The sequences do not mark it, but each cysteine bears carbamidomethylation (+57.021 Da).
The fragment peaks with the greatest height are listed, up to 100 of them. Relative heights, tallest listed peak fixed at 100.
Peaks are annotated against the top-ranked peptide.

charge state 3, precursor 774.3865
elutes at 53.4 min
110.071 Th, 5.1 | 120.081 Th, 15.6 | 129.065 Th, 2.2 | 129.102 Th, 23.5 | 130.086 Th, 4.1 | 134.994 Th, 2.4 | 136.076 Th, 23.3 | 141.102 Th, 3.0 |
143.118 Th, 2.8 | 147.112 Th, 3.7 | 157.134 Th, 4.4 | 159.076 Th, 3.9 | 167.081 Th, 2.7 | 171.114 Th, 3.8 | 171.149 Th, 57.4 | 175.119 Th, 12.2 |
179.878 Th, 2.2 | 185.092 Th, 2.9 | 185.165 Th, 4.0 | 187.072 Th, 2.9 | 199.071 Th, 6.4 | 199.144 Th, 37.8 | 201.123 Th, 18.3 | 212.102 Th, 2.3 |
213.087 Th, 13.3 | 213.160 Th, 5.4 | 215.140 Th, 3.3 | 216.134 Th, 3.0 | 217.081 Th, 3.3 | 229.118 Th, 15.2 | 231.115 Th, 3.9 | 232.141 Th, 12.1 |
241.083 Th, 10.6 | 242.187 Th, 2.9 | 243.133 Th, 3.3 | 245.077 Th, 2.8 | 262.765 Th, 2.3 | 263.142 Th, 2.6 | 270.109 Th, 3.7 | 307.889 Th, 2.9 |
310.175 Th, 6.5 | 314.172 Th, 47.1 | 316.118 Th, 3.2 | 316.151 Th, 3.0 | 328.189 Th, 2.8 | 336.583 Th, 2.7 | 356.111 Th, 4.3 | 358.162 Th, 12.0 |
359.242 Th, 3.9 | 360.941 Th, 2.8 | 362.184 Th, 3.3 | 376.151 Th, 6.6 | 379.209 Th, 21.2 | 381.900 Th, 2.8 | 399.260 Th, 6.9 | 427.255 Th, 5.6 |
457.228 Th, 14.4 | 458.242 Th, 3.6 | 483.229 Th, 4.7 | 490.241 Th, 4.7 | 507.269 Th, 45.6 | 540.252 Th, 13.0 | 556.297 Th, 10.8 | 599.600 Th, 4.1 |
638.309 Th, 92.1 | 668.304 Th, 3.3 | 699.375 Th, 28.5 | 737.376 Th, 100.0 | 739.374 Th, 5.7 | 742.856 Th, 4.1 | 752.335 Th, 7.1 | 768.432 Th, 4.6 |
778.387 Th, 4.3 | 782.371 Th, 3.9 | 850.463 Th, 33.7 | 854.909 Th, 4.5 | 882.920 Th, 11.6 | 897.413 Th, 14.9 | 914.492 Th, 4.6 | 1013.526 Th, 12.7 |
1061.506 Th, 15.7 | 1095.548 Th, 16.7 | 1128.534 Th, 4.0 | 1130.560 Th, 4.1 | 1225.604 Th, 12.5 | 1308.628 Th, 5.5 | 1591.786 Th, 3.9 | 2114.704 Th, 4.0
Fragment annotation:
imm(H): 110.07
imm(F): 120.08
imm(Y): 136.08
y1: 175.12
internal DP-CO: 185.09
internal IV-CO: 185.17
internal DP: 213.09
internal IV: 213.16
internal VM: 231.12
y2: 232.14
a3: 362.18
internal PDY: 376.15
y3: 379.21
y4-NH3: 490.24
y4: 507.27
y5: 638.31
y6: 737.38
y7: 850.46
y8: 1013.53
y18-NH3^2: 1095.55
y10: 1225.60
b11: 1308.63
Putative peptide: NFQIVHKNDPDYIVMQFGR (confidence 99%)
Modifications: none; Formula: C105H157N29O29S; Theoretical neutral mass: 2320.1423 Da; Precursor mass error: -2.0 ppm; Intensity explained: 46%; Bonds covered: 9 of 18; Stretches of unproven order: N1-D9, P10-D11

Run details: The analysed material came from Homo sapiens. The digestion used trypsin. Note that fragmentation was by HCD.